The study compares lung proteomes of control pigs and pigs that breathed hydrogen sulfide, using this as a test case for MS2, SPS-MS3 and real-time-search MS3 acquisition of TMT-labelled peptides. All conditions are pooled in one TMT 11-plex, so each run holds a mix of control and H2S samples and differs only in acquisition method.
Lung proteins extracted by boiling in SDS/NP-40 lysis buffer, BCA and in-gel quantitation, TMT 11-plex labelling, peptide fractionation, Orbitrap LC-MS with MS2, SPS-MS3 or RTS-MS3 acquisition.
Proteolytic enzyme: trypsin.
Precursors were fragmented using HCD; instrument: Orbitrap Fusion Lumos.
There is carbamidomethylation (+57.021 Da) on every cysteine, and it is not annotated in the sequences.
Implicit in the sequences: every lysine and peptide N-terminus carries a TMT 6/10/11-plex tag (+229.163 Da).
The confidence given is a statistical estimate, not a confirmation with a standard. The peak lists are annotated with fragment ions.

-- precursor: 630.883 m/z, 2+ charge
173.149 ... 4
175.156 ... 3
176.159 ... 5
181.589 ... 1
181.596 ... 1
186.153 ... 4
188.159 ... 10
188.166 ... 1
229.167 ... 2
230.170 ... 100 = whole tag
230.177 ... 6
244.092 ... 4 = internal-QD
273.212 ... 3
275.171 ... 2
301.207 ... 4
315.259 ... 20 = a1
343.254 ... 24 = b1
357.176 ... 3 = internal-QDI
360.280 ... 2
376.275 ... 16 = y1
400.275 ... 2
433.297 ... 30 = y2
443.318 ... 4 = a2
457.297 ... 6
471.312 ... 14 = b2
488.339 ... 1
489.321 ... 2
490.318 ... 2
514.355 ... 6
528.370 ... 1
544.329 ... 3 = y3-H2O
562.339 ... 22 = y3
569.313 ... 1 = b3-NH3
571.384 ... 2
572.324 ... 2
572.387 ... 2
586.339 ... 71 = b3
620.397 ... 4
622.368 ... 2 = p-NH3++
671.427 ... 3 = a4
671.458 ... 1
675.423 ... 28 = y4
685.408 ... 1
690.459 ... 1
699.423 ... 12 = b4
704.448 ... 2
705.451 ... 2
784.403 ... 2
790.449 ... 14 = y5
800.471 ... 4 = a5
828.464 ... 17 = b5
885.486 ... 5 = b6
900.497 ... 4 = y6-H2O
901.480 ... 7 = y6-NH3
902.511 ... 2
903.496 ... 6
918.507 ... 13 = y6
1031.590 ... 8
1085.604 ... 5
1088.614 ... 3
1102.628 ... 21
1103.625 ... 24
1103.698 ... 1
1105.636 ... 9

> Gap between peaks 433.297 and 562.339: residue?
Difference 129.042, in line with glutamate (E) (residue mass 129.043).

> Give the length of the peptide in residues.
The peptide is 7 residues long.

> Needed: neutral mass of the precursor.
From (m/z − 1.00728) × 2 we get 1259.751 Da.

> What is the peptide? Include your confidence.
* LQDIEGK 0.99

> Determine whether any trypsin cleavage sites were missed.
Missed cleavages: none.